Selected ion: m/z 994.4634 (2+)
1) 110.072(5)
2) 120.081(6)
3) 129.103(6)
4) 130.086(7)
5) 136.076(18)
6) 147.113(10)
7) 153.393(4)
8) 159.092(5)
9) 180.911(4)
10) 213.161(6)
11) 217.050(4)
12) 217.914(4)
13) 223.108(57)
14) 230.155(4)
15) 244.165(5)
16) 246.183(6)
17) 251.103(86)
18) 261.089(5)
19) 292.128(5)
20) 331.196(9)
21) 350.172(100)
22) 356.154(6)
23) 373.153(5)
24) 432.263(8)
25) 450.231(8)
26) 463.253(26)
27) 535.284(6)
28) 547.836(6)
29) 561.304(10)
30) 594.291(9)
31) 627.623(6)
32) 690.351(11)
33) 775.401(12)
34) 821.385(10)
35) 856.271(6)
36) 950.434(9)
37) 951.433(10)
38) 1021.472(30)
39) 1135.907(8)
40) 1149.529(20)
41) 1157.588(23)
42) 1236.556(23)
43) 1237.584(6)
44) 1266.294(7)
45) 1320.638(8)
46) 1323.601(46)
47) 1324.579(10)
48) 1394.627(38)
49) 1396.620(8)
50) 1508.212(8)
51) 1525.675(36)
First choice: SYVLMASSQAEMEEWVK (0.99)
PTMs: none
Share of listed intensity explained: 76%
Bonds covered: 15 of 16
Taxon: Homo sapiens
Assigned peaks:
y1-H2O	129.10
y1-NH3	130.09
Imm-Y	136.08
y1	147.11
Imm-W	159.09
internal-VL	213.16
a2	223.11
y2	246.18
b2	251.10
internal-EM	261.09
b3	350.17
y3	432.26
b4	463.25
y4	561.30
b5	594.29
y5	690.35
y6	821.39
y7	950.43
y7 13C	951.43
y8	1021.47
y9	1149.53
y10	1236.56
y11	1323.60
y12	1394.63
y13	1525.68

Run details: organism=Homo sapiens. Fragmentation mode: HCD.